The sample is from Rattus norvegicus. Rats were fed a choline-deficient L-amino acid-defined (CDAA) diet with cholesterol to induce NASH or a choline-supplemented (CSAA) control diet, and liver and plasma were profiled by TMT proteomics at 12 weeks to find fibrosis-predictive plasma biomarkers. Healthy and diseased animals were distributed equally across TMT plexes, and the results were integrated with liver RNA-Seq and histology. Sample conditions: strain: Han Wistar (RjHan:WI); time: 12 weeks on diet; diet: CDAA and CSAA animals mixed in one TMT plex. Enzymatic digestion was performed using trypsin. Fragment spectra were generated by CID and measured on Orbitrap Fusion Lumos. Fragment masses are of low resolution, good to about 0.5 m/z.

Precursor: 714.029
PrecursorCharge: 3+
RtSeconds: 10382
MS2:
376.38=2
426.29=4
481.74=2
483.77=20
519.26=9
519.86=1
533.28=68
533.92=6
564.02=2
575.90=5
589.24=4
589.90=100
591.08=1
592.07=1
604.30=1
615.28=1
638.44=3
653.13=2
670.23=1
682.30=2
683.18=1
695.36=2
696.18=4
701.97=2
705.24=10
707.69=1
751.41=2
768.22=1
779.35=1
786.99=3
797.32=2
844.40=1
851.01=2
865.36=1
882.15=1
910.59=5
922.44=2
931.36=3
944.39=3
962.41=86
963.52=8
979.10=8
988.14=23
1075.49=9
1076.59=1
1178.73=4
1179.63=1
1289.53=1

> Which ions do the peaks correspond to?
962.41 = y9, 1075.49 = y10, 483.77 = b7^2+, 533.28 = b8^2+, 1178.73 = b9, 589.90 = b9^2+, 638.44 = b10^2+, 786.99 = b13^2+, 931.36 = b16^2+, 988.14 = b17^2+, 944.39 = y9-H2O, 979.10 = b17-H2O^2+, 963.52 = y9 13C, 1076.59 = y10 13C, 1179.63 = b9 13C

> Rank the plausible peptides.
[+229.1629]-HSNALVDVLPPEADSSIM[+15.9949] [high]